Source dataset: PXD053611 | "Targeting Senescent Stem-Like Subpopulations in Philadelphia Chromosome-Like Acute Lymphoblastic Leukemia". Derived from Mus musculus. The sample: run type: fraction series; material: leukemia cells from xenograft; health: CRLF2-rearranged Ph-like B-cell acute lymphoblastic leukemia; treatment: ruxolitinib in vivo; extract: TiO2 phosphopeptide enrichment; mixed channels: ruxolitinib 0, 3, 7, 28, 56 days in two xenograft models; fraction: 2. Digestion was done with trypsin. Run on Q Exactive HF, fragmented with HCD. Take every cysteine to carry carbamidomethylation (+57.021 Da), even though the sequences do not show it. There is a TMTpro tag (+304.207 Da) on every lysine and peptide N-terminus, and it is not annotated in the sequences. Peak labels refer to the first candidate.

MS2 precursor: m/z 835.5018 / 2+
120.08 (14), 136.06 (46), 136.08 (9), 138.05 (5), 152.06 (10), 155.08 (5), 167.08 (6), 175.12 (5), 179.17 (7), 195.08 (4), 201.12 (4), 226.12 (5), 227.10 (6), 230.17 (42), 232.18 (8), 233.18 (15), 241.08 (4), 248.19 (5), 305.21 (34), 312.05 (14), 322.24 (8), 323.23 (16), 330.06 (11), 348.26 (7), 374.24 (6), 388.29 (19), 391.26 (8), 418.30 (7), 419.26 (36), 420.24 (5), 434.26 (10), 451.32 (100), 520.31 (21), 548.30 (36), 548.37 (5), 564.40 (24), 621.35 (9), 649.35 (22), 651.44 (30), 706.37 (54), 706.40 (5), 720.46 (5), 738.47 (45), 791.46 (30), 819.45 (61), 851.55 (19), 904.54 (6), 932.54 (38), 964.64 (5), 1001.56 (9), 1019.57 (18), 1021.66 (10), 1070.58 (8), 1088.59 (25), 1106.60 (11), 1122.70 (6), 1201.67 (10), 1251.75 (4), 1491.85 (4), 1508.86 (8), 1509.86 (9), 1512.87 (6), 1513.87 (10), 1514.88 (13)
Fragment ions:
451.32 y1
564.40 y2
651.44 y3
738.47 y4
851.55 y5
964.64 y6
1021.66 y7
1122.70 y8
1251.75 y9
419.26 b1
548.30 b2
649.35 b3
706.37 b4
819.45 b5
932.54 b6
1019.57 b7
1106.60 b8
720.46 y4-H2O
1001.56 b7-H2O
1088.59 b8-H2O
1201.67 b9-H2O
391.26 a1
520.31 a2
621.35 a3
791.46 a5
904.54 a6
201.12 internal LS
305.21 intact tag
Top candidate: NETGLLSSIK, probability 99%
Modifications: only the fixed ones; Mass error: -1.0 ppm; Backbone bonds with an ion: 9 of 9; Protein: CTD small phosphatase-like protein 2 (Ctdspl2, Q8BG15); Position in protein: 44-53; Order taken from the database: none